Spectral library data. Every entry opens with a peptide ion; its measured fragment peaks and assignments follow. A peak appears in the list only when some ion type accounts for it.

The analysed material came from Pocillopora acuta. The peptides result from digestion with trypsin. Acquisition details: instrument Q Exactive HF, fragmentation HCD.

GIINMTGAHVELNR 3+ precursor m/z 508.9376
110.0715 [0.80] = immonium H,
143.1178 [1.00] = a2,
171.1128 [0.40] = b2,
175.1190 [0.97] = y1,
384.2111 [0.19] = y6(2+),
448.2426 [0.23] = y8(2+),
498.7650 [0.35] = y9(2+),
531.2905 [0.17] = y4,
564.2889 [0.17] = y10(2+),
621.3071 [0.28] = y11(2+),
630.3542 [0.29] = y5,
767.4153 [0.24] = y6,
895.4785 [0.27] = y8,
996.5241 [0.28] = y9
Confidence in the match: almost certain

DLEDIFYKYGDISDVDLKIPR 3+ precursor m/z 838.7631
175.1192 [0.15] = y1,
201.1233 [1.00] = a2,
229.1181 [0.51] = b2,
245.0759 [0.11] = int ED,
272.1716 [0.32] = y2,
292.1646 [0.12] = int YK,
313.7230 [0.08] = y5(2+),
358.1610 [0.21] = b3,
371.2353 [0.07] = y6(2+),
376.1860 [0.07] = int DIF,
385.2565 [0.23] = y3,
420.7697 [0.10] = y7(2+),
473.1878 [0.50] = b4,
513.3510 [0.25] = y4,
521.8000 [0.10] = y9(2+),
558.2803 [0.09] = a5,
578.3467 [0.07] = y10(2+),
586.2705 [0.15] = b5,
626.4357 [0.34] = y5,
664.3617 [0.08] = y12(2+),
741.4653 [0.38] = y6,
745.8956 [0.19] = y13(2+),
809.9456 [0.23] = y14(2+),
832.7713 [0.07] = precursor-H2O(3+),
840.5389 [0.19] = y7,
891.4792 [0.23] = y15(2+),
955.5610 [0.22] = y8,
965.0109 [0.26] = y16(2+),
1021.5537 [0.11] = y17(2+),
1042.5902 [0.47] = y9,
1079.0670 [0.13] = y18(2+),
1143.5924 [0.16] = y19(2+),
1155.6858 [0.14] = y10,
1270.6982 [0.07] = y11,
1327.7256 [0.29] = y12,
1490.7848 [0.34] = y13,
1618.8683 [0.07] = y14
Confidence in the match: almost certain

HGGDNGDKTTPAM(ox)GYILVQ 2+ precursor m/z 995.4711
147.0759 [0.43] = y1,
195.0899 [0.28] = b2,
246.1445 [0.39] = y2,
367.1328 [0.25] = b4,
649.3004 [0.20] = int PAM(ox)GYI,
653.2238 [0.44] = b7,
750.8155 [0.35] = b15-H2O(2+),
751.3075 [0.27] = b15-NH3(2+),
759.8182 [0.62] = b15(2+),
781.3345 [0.19] = b8,
807.3497 [0.35] = b16-H2O(2+),
816.3613 [1.00] = b16(2+),
863.9050 [0.19] = b17-H2O(2+),
864.4043 [0.22] = b17-NH3(2+),
872.9008 [0.39] = b17(2+),
922.4341 [0.26] = b18(2+),
965.4103 [0.39] = b10-H2O,
983.4114 [0.49] = b10,
986.9670 [0.19] = precursor-NH3(2+),
1007.5147 [0.19] = y9,
1151.4954 [0.25] = b12
Confidence in the match: almost certain